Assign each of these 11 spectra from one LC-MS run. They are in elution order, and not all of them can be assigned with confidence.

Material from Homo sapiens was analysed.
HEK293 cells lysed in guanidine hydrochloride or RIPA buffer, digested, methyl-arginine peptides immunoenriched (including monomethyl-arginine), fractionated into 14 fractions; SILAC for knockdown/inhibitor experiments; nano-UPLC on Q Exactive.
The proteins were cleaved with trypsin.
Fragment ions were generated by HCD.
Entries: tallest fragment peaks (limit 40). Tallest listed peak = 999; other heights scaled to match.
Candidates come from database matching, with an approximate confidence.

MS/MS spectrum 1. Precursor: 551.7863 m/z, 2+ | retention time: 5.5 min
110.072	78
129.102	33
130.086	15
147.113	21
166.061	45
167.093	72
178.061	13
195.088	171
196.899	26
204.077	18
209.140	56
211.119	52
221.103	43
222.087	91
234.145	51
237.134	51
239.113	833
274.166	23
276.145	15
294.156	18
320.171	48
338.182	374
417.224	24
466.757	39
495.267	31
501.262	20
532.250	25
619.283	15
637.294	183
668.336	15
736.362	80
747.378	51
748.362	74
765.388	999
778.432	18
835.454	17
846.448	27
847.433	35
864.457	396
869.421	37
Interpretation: THVPYRDSK
ID confidence: 99%
Calculated mass: 1101.5567 Da | Share of listed intensity explained: 80%
Fragment ions:
147.113  y1
234.145  y2
668.336  y5
765.388  y6
864.457  y7
501.262  y8^2+
239.113  b2
338.182  b3
869.421  b7
129.102  y1-H2O
130.086  y1-NH3
747.378  y6-H2O
748.362  y6-NH3
846.448  y7-H2O
847.433  y7-NH3
221.103  b2-H2O
320.171  b3-H2O
417.224  b4-H2O
211.119  a2
209.140  HV-CO internal
237.134  HV internal
532.250  PYRD internal
619.283  PYRDS internal
110.072  imm(H)

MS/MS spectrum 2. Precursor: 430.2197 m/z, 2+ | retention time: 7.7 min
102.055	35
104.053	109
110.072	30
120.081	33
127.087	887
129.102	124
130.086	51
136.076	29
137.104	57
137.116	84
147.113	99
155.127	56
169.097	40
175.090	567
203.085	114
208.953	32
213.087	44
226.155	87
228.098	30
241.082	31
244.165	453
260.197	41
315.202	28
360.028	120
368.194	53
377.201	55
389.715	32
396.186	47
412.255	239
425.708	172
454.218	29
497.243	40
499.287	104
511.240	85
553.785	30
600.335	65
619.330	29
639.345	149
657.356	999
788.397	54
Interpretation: AMGTSPAPK
ID confidence: 99%
Calculated mass: 858.4269 Da | Share of listed intensity explained: 61%
Fragment ions:
147.113  y1
244.165  y2
315.202  y3
412.255  y4
499.287  y5
600.335  y6
657.356  y7
788.397  y8
203.085  b2
129.102  y1-H2O
130.086  y1-NH3
226.155  y2-H2O
639.345  y7-H2O
175.090  a2
169.097  PA internal
104.053  imm(M)

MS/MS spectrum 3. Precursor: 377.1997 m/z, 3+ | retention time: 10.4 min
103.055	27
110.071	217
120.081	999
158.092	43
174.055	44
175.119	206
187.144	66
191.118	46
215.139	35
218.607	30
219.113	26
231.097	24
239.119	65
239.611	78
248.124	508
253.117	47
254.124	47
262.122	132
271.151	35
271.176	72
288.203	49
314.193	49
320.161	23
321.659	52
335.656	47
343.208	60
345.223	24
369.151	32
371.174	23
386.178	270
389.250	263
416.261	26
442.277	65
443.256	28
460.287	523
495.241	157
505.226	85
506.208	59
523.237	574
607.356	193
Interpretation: NRDHFATIR
ID confidence: 99%
Calculated mass: 1128.5788 Da | Share of listed intensity explained: 82%
Fragment ions:
175.119  y1
288.203  y2
389.250  y3
460.287  y4
607.356  y5
271.151  b2
386.178  b3
523.237  b4
262.122  b4^2+
335.656  b5^2+
371.174  b6^2+
158.092  y1-NH3
271.176  y2-NH3
442.277  y4-H2O
443.256  y4-NH3
254.124  b2-NH3
369.151  b3-NH3
505.226  b4-H2O
506.208  b4-NH3
253.117  b4-H2O^2+
495.241  a4
187.144  TI-CO internal
191.118  FA-CO internal
215.139  TI internal
219.113  FA internal
320.161  FAT internal
110.071  imm(H)
120.081  imm(F)

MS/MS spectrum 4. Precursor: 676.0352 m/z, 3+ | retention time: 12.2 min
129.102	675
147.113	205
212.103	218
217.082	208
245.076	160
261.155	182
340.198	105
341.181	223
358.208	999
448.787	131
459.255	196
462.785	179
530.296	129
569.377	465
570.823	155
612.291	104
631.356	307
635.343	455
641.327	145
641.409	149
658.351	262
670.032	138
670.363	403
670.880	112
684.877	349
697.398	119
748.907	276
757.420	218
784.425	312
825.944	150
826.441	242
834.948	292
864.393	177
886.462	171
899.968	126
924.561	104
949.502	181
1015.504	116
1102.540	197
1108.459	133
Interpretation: KVERKPSVSEEVQATPNK
ID confidence: 99%
Calculated mass: 2025.0855 Da | Share of listed intensity explained: 82%
Fragment ions:
147.113  y1
261.155  y2
358.208  y3
459.255  y4
530.296  y5
658.351  y6
757.420  y7
886.462  y8
1015.504  y9
1102.540  y10
899.968  y16^2+
949.502  y17^2+
641.409  b5
924.561  b8
462.785  b8^2+
570.823  b10^2+
635.343  b11^2+
684.877  b12^2+
748.907  b13^2+
784.425  b14^2+
834.948  b15^2+
129.102  y1-H2O
340.198  y3-H2O
341.181  y3-NH3
641.327  y6-NH3
825.944  b15-H2O^2+
826.441  b15-NH3^2+
670.032  p-H2O^3+
670.363  p-NH3^3+
212.103  PN internal
217.082  SE internal

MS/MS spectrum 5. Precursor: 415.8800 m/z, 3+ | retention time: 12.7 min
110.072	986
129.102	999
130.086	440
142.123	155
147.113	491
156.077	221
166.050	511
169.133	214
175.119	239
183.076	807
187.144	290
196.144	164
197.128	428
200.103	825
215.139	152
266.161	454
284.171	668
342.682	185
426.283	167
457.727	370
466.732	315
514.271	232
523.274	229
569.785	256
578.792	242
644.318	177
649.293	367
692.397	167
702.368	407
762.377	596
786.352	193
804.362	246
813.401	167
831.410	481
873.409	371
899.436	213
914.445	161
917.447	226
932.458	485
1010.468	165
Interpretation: AQLTEFRDHK as its M+1 isotope
ID confidence: 90%
Calculated mass: 1243.6309 Da | Share of listed intensity explained: 68%
Fragment ions:
147.113  y1
284.171  y2
702.368  y5
831.410  y6
932.458  y7
466.732  y7^2+
523.274  y8^2+
200.103  b2
129.102  y1-H2O
130.086  y1-NH3
266.161  y2-H2O
342.682  y5-H2O^2+
813.401  y6-H2O
914.445  y7-H2O
457.727  y7-H2O^2+
514.271  y8-H2O^2+
578.792  y9-NH3^2+
183.076  b2-NH3
187.144  LT-CO internal
197.128  LT-H2O internal
215.139  LT internal
110.072  imm(H)

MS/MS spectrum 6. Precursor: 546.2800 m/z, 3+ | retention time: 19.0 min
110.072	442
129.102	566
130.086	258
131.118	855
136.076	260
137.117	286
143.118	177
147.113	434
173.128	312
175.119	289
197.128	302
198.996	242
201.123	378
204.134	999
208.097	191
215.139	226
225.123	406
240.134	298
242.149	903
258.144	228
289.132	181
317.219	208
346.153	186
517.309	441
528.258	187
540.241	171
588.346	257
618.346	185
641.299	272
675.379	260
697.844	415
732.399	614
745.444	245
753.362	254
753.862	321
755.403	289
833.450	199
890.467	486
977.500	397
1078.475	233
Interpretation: LQIC[Carbamidomethyl]TQHHTEAIGK as its M+1 isotope
ID confidence: 90%
Calculated mass: 1634.8199 Da | Share of listed intensity explained: 43%
Fragment ions:
147.113  y1
204.134  y2
317.219  y3
618.346  y6
755.403  y7
641.299  y11^2+
697.844  y12^2+
242.149  b2
129.102  y1-H2O
130.086  y1-NH3
753.362  y13-NH3^2+
225.123  b2-NH3
110.072  imm(H)
753.862  y13-NH3^2+ isotope

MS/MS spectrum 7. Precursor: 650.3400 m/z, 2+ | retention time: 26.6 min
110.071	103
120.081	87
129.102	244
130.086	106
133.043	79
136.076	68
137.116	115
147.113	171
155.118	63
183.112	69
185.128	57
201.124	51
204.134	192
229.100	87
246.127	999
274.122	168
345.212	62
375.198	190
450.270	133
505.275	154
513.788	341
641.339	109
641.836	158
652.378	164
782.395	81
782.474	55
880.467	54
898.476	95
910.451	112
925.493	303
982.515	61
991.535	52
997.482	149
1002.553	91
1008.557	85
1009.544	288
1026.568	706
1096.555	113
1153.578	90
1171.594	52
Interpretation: C[Carbamidomethyl]LPIRGIDGNGK
ID confidence: 90%
Calculated mass: 1298.6765 Da | Share of listed intensity explained: 74%
Fragment ions:
147.113  y1
204.134  y2
375.198  y4
1026.568  y10
513.788  y10^2+
274.122  b2
925.493  b8
982.515  b9
1096.555  b10
1153.578  b11
129.102  y1-H2O
130.086  y1-NH3
1008.557  y10-H2O
1009.544  y10-NH3
505.275  y10-NH3^2+
133.043  a1
246.127  a2
641.339  p-H2O^2+
641.836  p-NH3^2+
652.378  PIRGID internal

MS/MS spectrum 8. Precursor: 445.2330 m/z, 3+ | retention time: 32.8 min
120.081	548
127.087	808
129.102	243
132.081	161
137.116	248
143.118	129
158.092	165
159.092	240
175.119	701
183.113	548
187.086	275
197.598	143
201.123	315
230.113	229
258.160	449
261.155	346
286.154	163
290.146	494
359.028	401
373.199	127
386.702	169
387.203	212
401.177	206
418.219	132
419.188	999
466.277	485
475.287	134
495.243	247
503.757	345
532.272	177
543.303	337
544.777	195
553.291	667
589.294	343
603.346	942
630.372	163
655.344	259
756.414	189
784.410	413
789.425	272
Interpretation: EVVRFNGLEDR
ID confidence: 99%
Calculated mass: 1332.6786 Da | Share of listed intensity explained: 48%
Fragment ions:
175.119  y1
290.146  y2
419.188  y3
532.272  y4
589.294  y5
503.757  y8^2+
553.291  y9^2+
373.199  b6^2+
158.092  y1-NH3
401.177  y3-H2O
495.243  y8-NH3^2+
544.777  y9-NH3^2+
466.277  b4-H2O
784.410  b7-H2O
201.123  a2
418.219  RFN internal
120.081  imm(F)

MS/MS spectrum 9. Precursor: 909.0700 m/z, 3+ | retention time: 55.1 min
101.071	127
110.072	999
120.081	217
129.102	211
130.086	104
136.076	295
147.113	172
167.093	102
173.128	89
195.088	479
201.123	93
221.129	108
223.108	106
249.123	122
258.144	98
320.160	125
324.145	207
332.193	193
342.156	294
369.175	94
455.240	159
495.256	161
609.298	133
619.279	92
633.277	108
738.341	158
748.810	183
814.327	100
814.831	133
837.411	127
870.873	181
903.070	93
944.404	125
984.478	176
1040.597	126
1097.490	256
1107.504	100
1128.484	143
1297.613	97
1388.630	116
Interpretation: HGFIADNQMNHAC[Carbamidomethyl]MLFVENYGQK as its M+1 isotope
ID confidence: 90%
Calculated mass: 2723.2043 Da | Share of listed intensity explained: 81%
Fragment ions:
147.113  y1
332.193  y3
495.256  y4
609.298  y5
738.341  y6
837.411  y7
984.478  y8
1388.630  y11
195.088  b2
342.156  b3
455.240  b4
1128.484  b10
633.277  b11^2+
748.810  b13^2+
814.327  b14^2+
870.873  b15^2+
944.404  b16^2+
129.102  y1-H2O
130.086  y1-NH3
258.144  y2-NH3
324.145  b3-H2O
369.175  b7-H2O^2+
167.093  a2
903.070  p-NH3^3+
101.071  imm(Q)
110.072  imm(H)
120.081  imm(F)
136.076  imm(Y)
814.831  b14^2+ isotope

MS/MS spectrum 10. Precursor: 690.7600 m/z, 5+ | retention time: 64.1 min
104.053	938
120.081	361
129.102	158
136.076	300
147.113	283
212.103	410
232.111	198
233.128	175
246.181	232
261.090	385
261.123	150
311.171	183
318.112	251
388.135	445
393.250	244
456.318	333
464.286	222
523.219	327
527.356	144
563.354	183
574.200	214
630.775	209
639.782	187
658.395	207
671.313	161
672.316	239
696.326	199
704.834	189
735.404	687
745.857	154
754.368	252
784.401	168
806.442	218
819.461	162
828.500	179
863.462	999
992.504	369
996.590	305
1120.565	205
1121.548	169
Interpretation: QGPPHINHDDPSLVPNVPYFDLPAGLMAPLVK as its M+1 isotope
ID confidence: 85%
Calculated mass: 3447.7649 Da | Share of listed intensity explained: 43%
Fragment ions:
147.113  y1
246.181  y2
456.318  y4
527.356  y5
658.395  y6
828.500  y8
996.590  y10
704.834  b13^2+
754.368  b14^2+
129.102  y1-H2O
639.782  b12-NH3^2+
696.326  b13-NH3^2+
745.857  b14-NH3^2+
311.171  VPN internal
523.219  PYFD internal
104.053  imm(M)
120.081  imm(F)
136.076  imm(Y)

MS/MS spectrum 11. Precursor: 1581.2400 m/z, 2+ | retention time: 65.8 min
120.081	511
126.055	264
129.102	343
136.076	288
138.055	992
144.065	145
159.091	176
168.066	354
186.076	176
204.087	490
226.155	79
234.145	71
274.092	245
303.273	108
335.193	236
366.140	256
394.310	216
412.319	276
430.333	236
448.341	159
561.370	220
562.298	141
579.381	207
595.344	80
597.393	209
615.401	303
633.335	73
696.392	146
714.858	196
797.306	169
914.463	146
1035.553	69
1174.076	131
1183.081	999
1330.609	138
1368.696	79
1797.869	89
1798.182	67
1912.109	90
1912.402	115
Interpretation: FGNSEFDPPGPNVATTTVSDDVSMTFITSK
ID confidence: 60%
Fragment ions:
234.145  y2
335.193  y3
595.344  y5
696.392  y6
914.463  y8
1330.609  y12
1183.081  y23^2+
797.306  b7
129.102  y1-H2O
1174.076  y23-H2O^2+
562.298  PPGPNV internal
120.081  imm(F)